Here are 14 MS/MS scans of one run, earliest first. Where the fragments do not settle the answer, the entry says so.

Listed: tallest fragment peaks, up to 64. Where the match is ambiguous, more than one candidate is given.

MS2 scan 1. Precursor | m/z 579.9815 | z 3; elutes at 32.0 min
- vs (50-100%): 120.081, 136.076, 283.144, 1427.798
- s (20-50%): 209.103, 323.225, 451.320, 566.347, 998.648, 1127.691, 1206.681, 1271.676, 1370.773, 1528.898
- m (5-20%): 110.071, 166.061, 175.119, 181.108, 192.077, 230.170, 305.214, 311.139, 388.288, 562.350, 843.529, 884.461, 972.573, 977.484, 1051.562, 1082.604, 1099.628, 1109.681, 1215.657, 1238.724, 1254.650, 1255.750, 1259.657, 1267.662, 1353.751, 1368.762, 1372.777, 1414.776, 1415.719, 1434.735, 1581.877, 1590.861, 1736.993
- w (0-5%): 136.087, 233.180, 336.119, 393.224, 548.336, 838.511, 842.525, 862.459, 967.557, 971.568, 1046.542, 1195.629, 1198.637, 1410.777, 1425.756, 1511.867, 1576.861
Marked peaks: 451.320 y1 +K(+304.21) | 566.347 y2 +D | 998.648 y3 +K(+304.21) | 1127.691 y4 +E | 1255.750 y5 +Q | 1370.773 y6 +D | 1427.798 y7 +G | 1590.861 y8 +Y | 311.139 b2 +FY | 548.336 y2-H2O | 1109.681 y4-H2O | 1238.724 y5-NH3 | 1353.751 y6-NH3 | 1410.777 y7-NH3 | 283.144 a2 | 336.119 int(YGD) | 562.350 int(EK(+304.21)) | 120.081 imm. F | 136.076 imm. Y | 305.214 tag ion
Matches:
* FYGDQEK(+304.21)DK(+304.21) | 0.99
Protein's organism: Rattus norvegicus

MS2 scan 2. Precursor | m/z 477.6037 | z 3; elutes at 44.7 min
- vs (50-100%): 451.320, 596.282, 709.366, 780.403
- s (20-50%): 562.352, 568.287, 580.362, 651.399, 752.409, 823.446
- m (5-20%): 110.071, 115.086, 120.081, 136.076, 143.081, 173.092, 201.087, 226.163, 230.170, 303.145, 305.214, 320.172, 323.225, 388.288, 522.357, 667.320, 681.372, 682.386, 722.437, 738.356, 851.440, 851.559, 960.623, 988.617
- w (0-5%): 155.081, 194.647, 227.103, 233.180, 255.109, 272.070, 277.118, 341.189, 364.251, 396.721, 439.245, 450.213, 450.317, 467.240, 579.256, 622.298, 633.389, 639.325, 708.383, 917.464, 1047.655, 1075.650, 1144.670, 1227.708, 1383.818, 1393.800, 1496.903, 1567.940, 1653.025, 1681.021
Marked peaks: 451.320 y1 +K(+304.21) | 226.163 y1^2 | 580.362 y2 +E | 651.399 y3 +A | 722.437 y4 +A | 320.172 b2 +YR | 467.240 b3 +F | 596.282 b4 +E | 709.366 b5 +I | 780.403 b6 +A | 851.440 b7 +A | 562.352 y2-H2O | 633.389 y3-H2O | 303.145 b2-NH3 | 450.213 b3-NH3 | 579.256 b4-NH3 | 439.245 a3 | 568.287 a4 | 681.372 a5 | 752.409 a6 | 823.446 a7 | 115.086 int(AA-CO) | 143.081 int(AA) | 173.092 int(AE-CO) | 201.087 int(AE) | 277.118 int(FE) | 120.081 imm. F | 136.076 imm. Y | 305.214 tag ion
Matches:
* YRFEIAAEK(+304.21) | 0.99

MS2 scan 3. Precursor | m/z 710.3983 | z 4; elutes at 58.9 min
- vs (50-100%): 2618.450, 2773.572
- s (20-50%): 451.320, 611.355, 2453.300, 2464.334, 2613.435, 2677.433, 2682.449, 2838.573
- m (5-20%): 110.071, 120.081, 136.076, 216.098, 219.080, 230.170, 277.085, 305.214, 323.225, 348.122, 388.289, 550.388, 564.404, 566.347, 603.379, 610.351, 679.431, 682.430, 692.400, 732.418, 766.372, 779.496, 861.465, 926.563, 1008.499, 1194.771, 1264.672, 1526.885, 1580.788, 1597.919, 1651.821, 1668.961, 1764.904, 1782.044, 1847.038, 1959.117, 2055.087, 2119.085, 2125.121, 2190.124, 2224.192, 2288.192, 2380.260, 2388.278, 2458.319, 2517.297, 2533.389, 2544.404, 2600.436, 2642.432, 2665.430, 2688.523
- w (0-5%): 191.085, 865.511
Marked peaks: 451.320 y1 +K(+304.21) | 550.388 y2 +V | 1847.038 y11 | 766.372 b4 | 2119.085 b13 | 2190.124 b14 +A | 2388.278 b16 +VV | 2055.087 b13-CH4SO | 2838.573 prec | 305.214 tag ion
Matches:
* (+304.21)-EGM(+15.99)QLISEK(+304.21)PETEAVVK(+304.21) with a sodium ion in place of a proton (+21.982 Da) (unlocalised) | 0.40

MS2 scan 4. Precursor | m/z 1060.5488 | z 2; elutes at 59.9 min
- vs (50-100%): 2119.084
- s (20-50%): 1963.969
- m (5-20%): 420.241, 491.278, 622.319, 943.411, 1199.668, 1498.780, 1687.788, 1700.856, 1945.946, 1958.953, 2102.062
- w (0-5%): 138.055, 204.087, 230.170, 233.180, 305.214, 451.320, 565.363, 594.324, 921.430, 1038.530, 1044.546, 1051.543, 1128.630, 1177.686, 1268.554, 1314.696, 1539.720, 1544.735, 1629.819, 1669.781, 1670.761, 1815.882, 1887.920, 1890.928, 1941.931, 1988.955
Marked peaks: 451.320 y1 +K(+304.21) | 565.363 y2 +N | 1177.686 y8 | 1314.696 y9 +D(+21.98) | 1498.780 y11 +PS | 1629.819 y12 +M | 1700.856 y13 +A | 420.241 b1 +(+304.21)-D | 491.278 b2 +A | 622.319 b3 +M | 943.411 b6 +PSD(+21.98) | 1669.781 b13 | 594.324 a3 | 1051.543 prec-H2O^2 | 305.214 tag ion
Matches:
* (+304.21)-DAMPSDANLNSINK(+304.21), carrying a sodium ion in place of a proton (+21.982 Da) at an undetermined site | 0.90
Protein's organism: Rattus norvegicus

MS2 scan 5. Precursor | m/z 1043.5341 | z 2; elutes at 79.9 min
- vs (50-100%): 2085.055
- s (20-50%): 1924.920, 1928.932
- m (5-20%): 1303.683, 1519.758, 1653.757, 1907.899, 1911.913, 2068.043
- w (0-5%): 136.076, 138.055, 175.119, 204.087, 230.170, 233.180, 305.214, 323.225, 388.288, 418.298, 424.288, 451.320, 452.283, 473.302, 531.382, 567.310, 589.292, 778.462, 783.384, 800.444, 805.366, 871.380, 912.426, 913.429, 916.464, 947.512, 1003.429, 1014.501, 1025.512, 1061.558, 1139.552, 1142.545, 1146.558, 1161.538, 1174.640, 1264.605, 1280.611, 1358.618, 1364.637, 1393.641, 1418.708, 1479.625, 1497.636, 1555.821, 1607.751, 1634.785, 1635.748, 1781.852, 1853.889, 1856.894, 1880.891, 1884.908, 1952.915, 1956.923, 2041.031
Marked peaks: 451.320 y1 +K(+304.21) | 800.444 y4 +PTE(+21.98) | 947.512 y5 +F | 1061.558 y6 +N | 1174.640 y7 +L | 1303.683 y8 +E | 1418.708 y9 +D | 1519.758 y10 +T | 1634.785 y11 +D | 452.283 b1 +(+304.21)-F | 567.310 b2 +D | 783.384 b4 +TD | 912.426 b5 +E | 1025.512 b6 +L | 1139.552 b7 +N | 1635.748 b11 | 424.288 a1 | 1607.751 a11 | 305.214 tag ion
Matches:
* (+304.21)-FDTDELNFPTEK(+304.21) and a sodium ion in place of a proton (+21.982 Da), position not fixed by the fragments | 0.90
Protein's organism: Rattus norvegicus

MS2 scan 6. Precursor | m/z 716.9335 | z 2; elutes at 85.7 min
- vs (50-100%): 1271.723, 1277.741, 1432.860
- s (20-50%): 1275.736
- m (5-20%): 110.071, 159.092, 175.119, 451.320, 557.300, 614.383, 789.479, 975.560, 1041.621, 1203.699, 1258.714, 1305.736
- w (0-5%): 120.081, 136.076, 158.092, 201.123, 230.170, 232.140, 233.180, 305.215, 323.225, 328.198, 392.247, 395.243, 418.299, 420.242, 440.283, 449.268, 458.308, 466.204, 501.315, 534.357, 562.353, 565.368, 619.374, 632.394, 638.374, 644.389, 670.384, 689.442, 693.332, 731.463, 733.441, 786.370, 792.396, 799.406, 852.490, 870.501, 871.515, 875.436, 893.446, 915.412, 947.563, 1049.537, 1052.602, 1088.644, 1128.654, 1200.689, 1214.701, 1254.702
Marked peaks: 175.119 y1 +R | 232.140 y2 +G | 458.308 y4 +II | 644.389 y5 +W | 871.515 y8 +GVA | 1041.621 y10 +GL | 392.247 b1 +(+304.21)-S | 449.268 b2 +G | 562.353 b3 +L | 619.374 b4 +G | 789.479 b6 +VA | 975.560 b7 +W | 1088.644 b8 +I | 158.092 y1-NH3 | 328.198 y3-NH3 | 534.357 a3 | 947.563 a7 | 1432.860 prec | 159.092 imm. W | 305.215 tag ion
Matches:
* (+304.21)-SGLGVAWIIGR | 0.90
Cleavage: one end was not made by the enzyme

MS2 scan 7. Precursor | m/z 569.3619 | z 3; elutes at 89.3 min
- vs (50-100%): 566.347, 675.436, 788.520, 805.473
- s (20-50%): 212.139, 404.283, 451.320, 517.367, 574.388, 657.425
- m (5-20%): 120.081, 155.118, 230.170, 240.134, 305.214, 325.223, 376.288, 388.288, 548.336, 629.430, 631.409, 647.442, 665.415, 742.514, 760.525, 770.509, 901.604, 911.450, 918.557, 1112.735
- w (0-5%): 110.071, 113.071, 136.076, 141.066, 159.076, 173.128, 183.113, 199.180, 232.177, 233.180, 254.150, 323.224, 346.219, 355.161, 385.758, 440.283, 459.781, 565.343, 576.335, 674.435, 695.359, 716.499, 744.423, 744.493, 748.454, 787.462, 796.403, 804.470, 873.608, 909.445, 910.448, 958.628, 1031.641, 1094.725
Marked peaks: 451.320 y1 +K(+304.21) | 566.347 y2 +D | 665.415 y3 +V | 748.454 y4 +T(-18.01) | 805.473 y5 +G | 918.557 y6 +L | 459.781 y6^2 | 1031.641 y7 +L | 404.283 b1 +(+304.21)-V | 517.367 b2 +I | 574.388 b3 +G | 675.436 b4 +T | 788.520 b5 +L | 901.604 b6 +L | 958.628 b7 +G | 548.336 y2-H2O | 787.462 y5-H2O | 657.425 b4-H2O | 770.509 b5-H2O | 376.288 a1 | 647.442 a4 | 760.525 a5 | 873.608 a6 | 113.071 int(GT(-18.01)-CO) | 141.066 int(GT(-18.01)) | 155.118 int(T(-18.01)V-CO) | 159.076 int(GT) | 183.113 int(T(-18.01)V) | 240.134 int(GT(-18.01)V) | 254.150 int(LGT(-18.01)) | 355.161 int(GT(-18.01)VD) | 305.214 tag ion
Matches:
* (+304.21)-VIGTLLGT(-18.01)VDK(+304.21) | 0.90

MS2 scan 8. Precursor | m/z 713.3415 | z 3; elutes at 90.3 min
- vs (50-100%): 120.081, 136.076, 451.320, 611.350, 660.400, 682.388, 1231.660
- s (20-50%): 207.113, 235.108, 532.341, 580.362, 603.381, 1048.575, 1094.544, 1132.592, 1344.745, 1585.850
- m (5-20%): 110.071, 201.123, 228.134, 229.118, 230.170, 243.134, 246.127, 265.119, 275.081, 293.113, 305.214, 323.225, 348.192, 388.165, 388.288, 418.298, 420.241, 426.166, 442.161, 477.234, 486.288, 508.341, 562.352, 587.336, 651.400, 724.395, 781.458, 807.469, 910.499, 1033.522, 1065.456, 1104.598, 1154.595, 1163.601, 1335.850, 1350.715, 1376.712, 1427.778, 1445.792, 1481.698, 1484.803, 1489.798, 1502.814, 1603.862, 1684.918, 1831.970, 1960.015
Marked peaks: 451.320 y1 +K(+304.21) | 611.350 y2 +C(+57.02) | 682.388 y3 +A | 781.458 y4 +V | 910.499 y5 +E | 235.108 b2 +SF | 348.192 b3 +L | 477.234 b4 +E | 1065.456 b8 | 1481.698 y9-NH3 | 207.113 a2 | 201.123 int(EV-CO) | 229.118 int(EV) | 243.134 int(LE) | 265.119 int(EY-CO) | 293.113 int(EY) | 426.166 int(YDF) | 442.161 int(YYD) | 120.081 imm. F | 136.076 imm. Y | 305.214 tag ion
Matches:
* SFLEYYDFYEVAC(+57.02)K(+304.21) | 0.99
Protein's organism: Rattus norvegicus

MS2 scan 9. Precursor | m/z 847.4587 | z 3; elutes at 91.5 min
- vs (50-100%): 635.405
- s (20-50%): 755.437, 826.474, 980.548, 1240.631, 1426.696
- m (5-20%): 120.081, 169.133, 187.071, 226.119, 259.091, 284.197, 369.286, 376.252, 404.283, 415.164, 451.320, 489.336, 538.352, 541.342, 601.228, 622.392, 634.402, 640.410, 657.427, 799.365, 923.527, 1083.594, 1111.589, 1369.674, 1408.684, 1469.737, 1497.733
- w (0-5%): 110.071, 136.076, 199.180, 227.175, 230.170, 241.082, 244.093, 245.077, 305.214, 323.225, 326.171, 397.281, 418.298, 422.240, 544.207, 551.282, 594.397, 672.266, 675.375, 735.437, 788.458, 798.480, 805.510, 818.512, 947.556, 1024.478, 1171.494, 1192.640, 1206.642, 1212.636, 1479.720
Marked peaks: 451.320 y1 +K(+304.21) | 538.352 y2 +S | 635.405 y3 +P | 805.510 y5 +GL | 227.175 b2 +LL | 284.197 b3 +G | 397.281 b4 +L | 622.392 b6 +PQ | 818.512 b8 +PV | 947.556 b9 +E | 1192.640 b12 +MGG | 199.180 a2 | 369.286 a4 | 594.397 a6 | 244.093 int(GEG) | 326.171 int(PVE) | 422.240 int(PQPV) | 551.282 int(PQPVE) | 305.214 tag ion
Matches:
* LLGLPQPVEMGGLDEGEGLPSK(+304.21) | 0.99
Protein's organism: Rattus norvegicus

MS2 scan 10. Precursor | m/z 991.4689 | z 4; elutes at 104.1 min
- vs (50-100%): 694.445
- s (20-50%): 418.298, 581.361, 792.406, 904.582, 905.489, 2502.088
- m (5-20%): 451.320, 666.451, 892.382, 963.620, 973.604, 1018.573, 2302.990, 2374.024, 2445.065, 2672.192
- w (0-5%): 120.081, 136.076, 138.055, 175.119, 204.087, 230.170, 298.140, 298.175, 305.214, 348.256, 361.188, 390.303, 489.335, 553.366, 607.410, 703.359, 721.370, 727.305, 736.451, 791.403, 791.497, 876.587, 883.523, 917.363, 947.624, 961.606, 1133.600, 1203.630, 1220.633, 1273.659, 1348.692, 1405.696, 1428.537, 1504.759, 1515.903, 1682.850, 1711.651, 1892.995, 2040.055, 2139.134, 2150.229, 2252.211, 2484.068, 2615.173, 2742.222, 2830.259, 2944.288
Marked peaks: nothing assigned
Matches: unidentified

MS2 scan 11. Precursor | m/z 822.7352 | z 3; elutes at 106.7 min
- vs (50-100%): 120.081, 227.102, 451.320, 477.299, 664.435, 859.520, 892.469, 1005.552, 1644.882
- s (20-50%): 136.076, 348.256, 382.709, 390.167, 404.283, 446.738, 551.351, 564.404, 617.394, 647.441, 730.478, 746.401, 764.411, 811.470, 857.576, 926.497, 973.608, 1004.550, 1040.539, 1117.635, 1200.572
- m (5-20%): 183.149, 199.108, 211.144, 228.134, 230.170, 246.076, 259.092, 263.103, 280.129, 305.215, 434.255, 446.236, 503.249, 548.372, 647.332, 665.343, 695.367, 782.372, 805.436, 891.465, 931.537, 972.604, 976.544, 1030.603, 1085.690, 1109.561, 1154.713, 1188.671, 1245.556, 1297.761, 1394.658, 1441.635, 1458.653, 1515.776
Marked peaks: 280.129 y2 +NF | 782.372 y6 | 404.283 b1 +(+304.21)-V | 551.351 b2 +F | 664.435 b3 +I | 811.470 b4 +M(+15.99) | 926.497 b5 +D | 1040.539 b6 +N | 1200.572 b7 +C(+57.02) | 1458.653 b9 +EE | 263.103 y2-NH3 | 976.544 b6-CH4SO | 1394.658 b9-CH4SO | 1441.635 b9-NH3 | 390.167 int(PEY) | 503.249 int(IPEY) | 120.081 imm. F | 136.076 imm. Y | 305.215 tag ion
Matches:
* (+304.21)-VFIM(+15.99)DNC(+57.02)EELIPEYLNF | 0.99
Cleavage: one end was not made by the enzyme

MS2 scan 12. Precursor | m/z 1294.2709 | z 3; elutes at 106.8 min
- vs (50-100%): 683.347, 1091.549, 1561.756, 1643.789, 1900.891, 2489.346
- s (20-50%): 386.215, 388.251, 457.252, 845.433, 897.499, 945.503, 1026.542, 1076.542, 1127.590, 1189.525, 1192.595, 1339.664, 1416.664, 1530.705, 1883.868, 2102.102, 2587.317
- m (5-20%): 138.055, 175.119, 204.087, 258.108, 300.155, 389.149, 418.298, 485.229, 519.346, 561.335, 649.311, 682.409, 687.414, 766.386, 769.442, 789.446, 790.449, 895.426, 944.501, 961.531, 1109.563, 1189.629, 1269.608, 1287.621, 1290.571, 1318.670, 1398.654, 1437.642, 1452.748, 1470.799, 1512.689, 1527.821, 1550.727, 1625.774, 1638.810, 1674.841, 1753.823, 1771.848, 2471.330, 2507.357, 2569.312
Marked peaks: 175.119 y1 +R | 386.215 y3 +PN | 457.252 y4 +A | 683.347 y6 +PE | 1189.525 y10 | 1290.571 y11 +T | 1437.642 y12 +F | 1550.727 y13 +L | 418.298 b1 +(+304.21)-L | 519.346 b2 +T | 682.409 b3 +Y | 769.442 b4 +S | 897.499 b5 +Q | 1026.542 b6 +E | 1127.590 b7 +T | 1287.621 b8 +C(+57.02) | 1416.664 b9 +E | 1530.705 b10 +N | 1643.789 b11 +L | 1771.848 b12 +Q | 1900.891 b13 +E | 766.386 y7-H3PO4 | 895.426 y8-H3PO4 | 1091.549 y10-H3PO4 | 1192.595 y11-H3PO4 | 1339.664 y12-H3PO4 | 1452.748 y13-H3PO4 | 1638.810 y15-H3PO4 | 1269.608 b8-H2O | 1398.654 b9-H2O | 1512.689 b10-H2O | 1625.774 b11-H2O | 1753.823 b12-H2O | 1883.868 b13-NH3 | 258.108 int(QE) | 300.155 int(LGE) | 389.149 int(QEM)
Matches:
* (+304.21)-LTYSQETC(+57.02)ENLQEMLGELFTPVET(+79.97)PEAPNR | 0.99
Protein's organism: Rattus norvegicus

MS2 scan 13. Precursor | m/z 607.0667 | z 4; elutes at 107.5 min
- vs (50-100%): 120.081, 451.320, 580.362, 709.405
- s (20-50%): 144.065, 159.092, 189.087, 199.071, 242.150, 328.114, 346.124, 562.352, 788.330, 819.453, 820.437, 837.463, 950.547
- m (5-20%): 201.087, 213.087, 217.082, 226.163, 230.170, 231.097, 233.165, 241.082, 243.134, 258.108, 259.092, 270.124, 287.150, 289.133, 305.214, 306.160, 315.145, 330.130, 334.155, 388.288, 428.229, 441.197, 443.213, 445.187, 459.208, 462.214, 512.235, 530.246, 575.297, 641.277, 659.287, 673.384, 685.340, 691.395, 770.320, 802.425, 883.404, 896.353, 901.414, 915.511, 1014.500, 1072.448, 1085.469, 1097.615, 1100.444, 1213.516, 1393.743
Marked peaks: 451.320 y1 +K(+304.21) | 226.163 y1^2 | 580.362 y2 +E | 709.405 y3 +E | 837.463 y4 +Q | 950.547 y5 +L | 1097.615 y6 +F | 217.082 b2 +DT | 346.124 b3 +E | 459.208 b4 +L | 530.246 b5 +A | 659.287 b6 +E | 788.330 b7 +E | 901.414 b8 +L | 1014.500 b9 +L | 562.352 y2-H2O | 691.395 y3-H2O | 819.453 y4-H2O | 820.437 y4-NH3 | 1393.743 y8-H2O | 199.071 b2-H2O | 328.114 b3-H2O | 441.197 b4-H2O | 512.235 b5-H2O | 641.277 b6-H2O | 770.320 b7-H2O | 883.404 b8-H2O | 189.087 a2 | 201.087 int(AE) | 213.087 int(TE-H2O) | 231.097 int(TE) | 241.082 int(EE-H2O) | 242.150 int(LQ) | 243.134 int(EL) | 258.108 int(QE) | 259.092 int(EE) | 287.150 int(QW-CO) | 306.160 int(WF-CO) | 315.145 int(QW) | 330.130 int(AEE) | 334.155 int(WF) | 428.229 int(LQW) | 443.213 int(ELAE) | 462.214 int(QWF) | 575.297 int(LQWF) | 120.081 imm. F | 159.092 imm. W | 305.214 tag ion
Matches:
* DTELAEELLQWFLQEEK(+304.21) | 0.99
Protein's organism: Rattus norvegicus

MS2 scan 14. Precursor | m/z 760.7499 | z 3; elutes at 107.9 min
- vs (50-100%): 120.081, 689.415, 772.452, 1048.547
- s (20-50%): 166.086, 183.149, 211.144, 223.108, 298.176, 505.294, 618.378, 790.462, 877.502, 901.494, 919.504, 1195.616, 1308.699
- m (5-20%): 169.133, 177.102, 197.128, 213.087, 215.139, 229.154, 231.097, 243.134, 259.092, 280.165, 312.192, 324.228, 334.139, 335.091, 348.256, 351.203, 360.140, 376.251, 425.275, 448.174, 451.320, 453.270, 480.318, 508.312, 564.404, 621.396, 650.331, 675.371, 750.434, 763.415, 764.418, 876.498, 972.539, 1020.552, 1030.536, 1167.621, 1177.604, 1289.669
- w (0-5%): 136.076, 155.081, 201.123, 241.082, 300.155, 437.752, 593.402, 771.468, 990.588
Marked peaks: 166.086 y1 +F | 223.108 y2 +G | 675.371 y6 | 972.539 y9 +PVT | 376.251 b1 +(+304.21)-A | 505.294 b2 +E | 618.378 b3 +L | 689.415 b4 +A | 790.462 b5 +T | 919.504 b6 +E | 1048.547 b7 +E | 1195.616 b8 +F | 1308.699 b9 +L | 334.139 y3-H2O | 772.452 b5-H2O | 901.494 b6-H2O | 1030.536 b7-H2O | 1177.604 b8-H2O | 348.256 a1 | 1020.552 a7 | 1167.621 a8 | 169.133 int(PV-CO) | 183.149 int(LP-CO) | 197.128 int(PV) | 201.123 int(VT) | 211.144 int(LP) | 213.087 int(TE-H2O) | 215.139 int(EL-CO) | 231.097 int(TE) | 241.082 int(EE-H2O) | 243.134 int(EL) | 259.092 int(EE) | 280.165 int(PVT-H2O) | 298.176 int(PVT) | 300.155 int(LEG) | 312.192 int(TPI) | 324.228 int(PIL) | 360.140 int(TEE) | 425.275 int(TPIL) | 453.270 int(PILE) | 508.312 int(PVTPI) | 621.396 int(PVTPIL) | 120.081 imm. F
Matches:
* (+304.21)-AELATEEFLPVTPILEGF | 0.99
Protein's organism: Rattus norvegicus
Cleavage: one end was not made by the enzyme

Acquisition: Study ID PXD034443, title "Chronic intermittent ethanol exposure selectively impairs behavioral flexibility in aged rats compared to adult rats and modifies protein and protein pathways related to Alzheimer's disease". The sample is from Rattus norvegicus. Recorded for this sample: material: hippocampus; time: young adult (8 weeks old at start); tmt mix: ethanol gavage and water gavage rats; fraction: 21. Proteolysis: trypsin. MS/MS acquired on Q Exactive HF.